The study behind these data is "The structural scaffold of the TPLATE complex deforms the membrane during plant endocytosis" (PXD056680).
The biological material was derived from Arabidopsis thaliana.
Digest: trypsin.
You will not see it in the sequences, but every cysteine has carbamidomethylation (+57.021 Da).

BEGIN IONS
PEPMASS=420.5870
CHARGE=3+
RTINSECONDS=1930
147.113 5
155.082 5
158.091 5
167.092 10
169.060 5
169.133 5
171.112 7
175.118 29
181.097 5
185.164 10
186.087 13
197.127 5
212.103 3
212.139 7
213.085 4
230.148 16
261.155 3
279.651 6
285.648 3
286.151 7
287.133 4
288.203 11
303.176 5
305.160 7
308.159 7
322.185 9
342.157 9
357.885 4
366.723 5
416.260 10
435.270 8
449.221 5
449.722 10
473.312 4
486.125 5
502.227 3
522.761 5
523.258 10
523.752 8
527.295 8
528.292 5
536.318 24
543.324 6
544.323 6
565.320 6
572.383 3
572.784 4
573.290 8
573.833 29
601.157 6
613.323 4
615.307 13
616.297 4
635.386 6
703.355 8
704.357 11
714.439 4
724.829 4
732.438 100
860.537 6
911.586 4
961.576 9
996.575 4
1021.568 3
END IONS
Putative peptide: IGQTKPVTIFR (prob. 99%)
PTMs: none
Elemental formula: C58H98N16O15
Error: -0.5 ppm
Bonds covered: 10 of 10
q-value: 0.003
Precursor neutral mass: 1258.739 Da
Assignments:
y1-NH3	158.091
int. PV-CO	169.133
b2	171.112
y1	175.118
int. GQ	186.087
int. PV	197.127
int. TK-H2O	212.139
int. TK	230.148
int. GQT	287.133
y2-NH3	305.160
y2	322.185
y6++	366.723
y3	435.270
y4	536.318
b10++	543.324
y10-NH3++	565.320
y10++	573.833
y5	635.386
y6	732.438
y7	860.537
y8	961.576